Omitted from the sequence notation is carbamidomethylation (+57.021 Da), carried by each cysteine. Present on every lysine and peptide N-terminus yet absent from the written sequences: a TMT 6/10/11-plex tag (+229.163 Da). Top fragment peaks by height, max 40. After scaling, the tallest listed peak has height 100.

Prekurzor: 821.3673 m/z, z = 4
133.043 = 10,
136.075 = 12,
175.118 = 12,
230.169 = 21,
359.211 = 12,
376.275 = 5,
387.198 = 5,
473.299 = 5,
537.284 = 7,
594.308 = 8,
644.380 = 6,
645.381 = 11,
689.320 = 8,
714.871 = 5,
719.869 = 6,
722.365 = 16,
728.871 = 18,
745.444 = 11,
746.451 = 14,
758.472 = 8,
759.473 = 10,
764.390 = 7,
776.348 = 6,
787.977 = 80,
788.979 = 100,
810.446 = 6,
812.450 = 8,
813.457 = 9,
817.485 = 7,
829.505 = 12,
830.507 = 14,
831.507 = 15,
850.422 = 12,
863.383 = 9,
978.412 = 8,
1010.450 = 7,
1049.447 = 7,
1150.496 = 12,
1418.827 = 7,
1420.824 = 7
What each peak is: [(133.043, "C(cam) immonium"), (136.075, "Y immonium"), (175.118, "y1"), (230.169, "whole tag"), (387.198, "y3"), (537.284, "b3"), (594.308, "b4"), (689.320, "y7"), (722.365, "b5"), (776.348, "y8"), (850.422, "b6"), (863.383, "y9"), (978.412, "y10"), (1010.450, "b7"), (1049.447, "y11"), (1150.496, "y12")]
Peptide: YGSGQQCCYTADGTQLLTADSSGGSTPDR (90%)
Modifications: only the fixed ones; Molecular formula: C130[13C]4H209N38[15N]O53S2; Explained intensity: 29%; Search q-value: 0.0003; Protein match: Sushi domain-containing protein 2 (SUSD2, Q9UGT4); Protein positions: 360-388; Protein's organism: Homo sapiens; Measured neutral mass: 3281.440 Da

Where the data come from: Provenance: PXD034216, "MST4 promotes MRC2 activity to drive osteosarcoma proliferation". Derived from Homo sapiens. Cleaved with trypsin. Instrument and fragmentation method: Orbitrap Fusion, HCD.